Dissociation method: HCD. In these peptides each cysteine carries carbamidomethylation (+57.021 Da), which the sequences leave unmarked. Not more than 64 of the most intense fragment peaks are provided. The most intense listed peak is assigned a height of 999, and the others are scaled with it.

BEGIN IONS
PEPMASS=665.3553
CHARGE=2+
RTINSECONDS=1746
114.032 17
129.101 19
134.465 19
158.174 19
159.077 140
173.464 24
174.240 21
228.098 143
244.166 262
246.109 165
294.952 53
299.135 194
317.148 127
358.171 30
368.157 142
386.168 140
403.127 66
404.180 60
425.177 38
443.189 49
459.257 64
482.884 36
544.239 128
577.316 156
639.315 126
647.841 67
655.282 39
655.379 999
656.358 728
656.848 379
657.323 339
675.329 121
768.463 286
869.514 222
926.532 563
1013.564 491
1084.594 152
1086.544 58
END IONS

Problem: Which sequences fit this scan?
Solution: TGSASGTLPVSQPK
Conf.: almost certain, 99%
Other candidates: none close

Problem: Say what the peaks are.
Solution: 129.101 y(1)-H2O; 159.077 b(2); 228.098 b(3)-H2O; 244.166 y(2); 246.109 b(3); 299.135 b(4)-H2O; 317.148 b(4); 386.168 b(5)-H2O; 404.180 b(5); 443.189 b(6)-H2O; 459.257 y(4); 544.239 b(7)-H2O; 577.316 y(12)-H2O^2+; 655.379 y(6); 656.848 precursor-NH3^2+; 657.323 b(8)-H2O; 675.329 b(8); 768.463 y(7); 869.514 y(8); 926.532 y(9); 1013.564 y(10); 1084.594 y(11); 1086.544 b(12)

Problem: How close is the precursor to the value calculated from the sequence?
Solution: +1.8 ppm, based on a calculated m/z of 665.3541.

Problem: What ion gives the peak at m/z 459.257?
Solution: The peak at m/z 459.257 belongs to y(4), i.e. the last 4 residues (SQPK), charge 1+.

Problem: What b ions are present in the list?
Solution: b2, b3, b4, b5, b8 and b12.